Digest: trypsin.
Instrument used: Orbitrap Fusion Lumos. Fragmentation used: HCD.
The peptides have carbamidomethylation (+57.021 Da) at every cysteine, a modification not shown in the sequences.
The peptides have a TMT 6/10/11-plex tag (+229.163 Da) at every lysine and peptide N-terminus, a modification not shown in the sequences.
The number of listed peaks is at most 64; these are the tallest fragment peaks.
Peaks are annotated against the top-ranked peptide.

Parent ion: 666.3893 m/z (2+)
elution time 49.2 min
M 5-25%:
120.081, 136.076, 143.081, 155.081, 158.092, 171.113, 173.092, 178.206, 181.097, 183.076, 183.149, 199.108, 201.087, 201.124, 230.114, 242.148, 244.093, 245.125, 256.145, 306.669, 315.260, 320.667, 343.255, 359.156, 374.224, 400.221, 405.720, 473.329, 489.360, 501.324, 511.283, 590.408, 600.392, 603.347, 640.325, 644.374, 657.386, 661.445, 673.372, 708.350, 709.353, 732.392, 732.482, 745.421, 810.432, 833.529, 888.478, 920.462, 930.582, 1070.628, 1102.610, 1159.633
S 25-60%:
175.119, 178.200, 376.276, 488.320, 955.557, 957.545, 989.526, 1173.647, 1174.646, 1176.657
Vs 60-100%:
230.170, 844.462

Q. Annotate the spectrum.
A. {"y1": 175.119, "y4": 488.320, "y5": 603.347, "y6": 732.392, "y8": 888.478, "y9": 989.526, "b1": 343.255, "b3": 501.324, "b4": 600.392, "b6": 844.462, "b7": 957.545, "b8": 1070.628, "y1-NH3": 158.092, "y2-NH3": 245.125, "a1": 315.260, "a3": 473.329, "prec-H2O++": 657.386, "cleaved tag": 230.170}

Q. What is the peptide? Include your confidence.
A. ITGVEDIISR (very high, 99%)

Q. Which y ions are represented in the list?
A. y1, y4, y5, y6, y8 and y9.

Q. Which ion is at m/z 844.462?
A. m/z 844.462 = b6; the first 6 residues (ITGVED), charge 1+.